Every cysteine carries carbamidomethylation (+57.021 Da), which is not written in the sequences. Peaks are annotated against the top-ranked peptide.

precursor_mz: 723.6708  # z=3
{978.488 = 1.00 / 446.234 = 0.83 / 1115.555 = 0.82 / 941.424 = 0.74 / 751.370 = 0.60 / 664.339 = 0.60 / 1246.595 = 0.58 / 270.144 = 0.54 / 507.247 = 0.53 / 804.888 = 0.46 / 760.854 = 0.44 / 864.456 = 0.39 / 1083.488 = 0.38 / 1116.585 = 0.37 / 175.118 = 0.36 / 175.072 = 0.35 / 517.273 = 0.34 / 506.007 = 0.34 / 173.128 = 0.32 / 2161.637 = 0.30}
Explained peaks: y1 +R = 175.12, y4 +PSS = 446.23, y5 +A = 517.27, y6 +F = 664.34, y7 +S = 751.37, y8 +L = 864.46, y9 +N = 978.49, y10 +H = 1115.56, y11 +M = 1246.60, y14(2+) +AQY = 804.89, y17(2+) +SDA = 941.42, b2 +SS = 175.07, y13-NH3(2+) = 760.85, b3-H2O = 270.14
Likeliest peptide: SSISDAAQYMHNLSFAPSSR - almost certain
Mods: none
Share of listed intensity explained: 78%
Backbone bonds with an ion: 12 of 19
Precursor neutral mass: 2167.991 Da
Residues the ladder does not order: S4-A6, A7-Y9, P17-S19

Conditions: The specimen is from Aspergillus brasiliensis CBS 101740. Experimental condition: strain: CBS 101740; material: conidia; treatment: untreated control; dose: 0 J/cm2. Digested with trypsin. The experiment used Q Exactive HF as its mass spectrometer.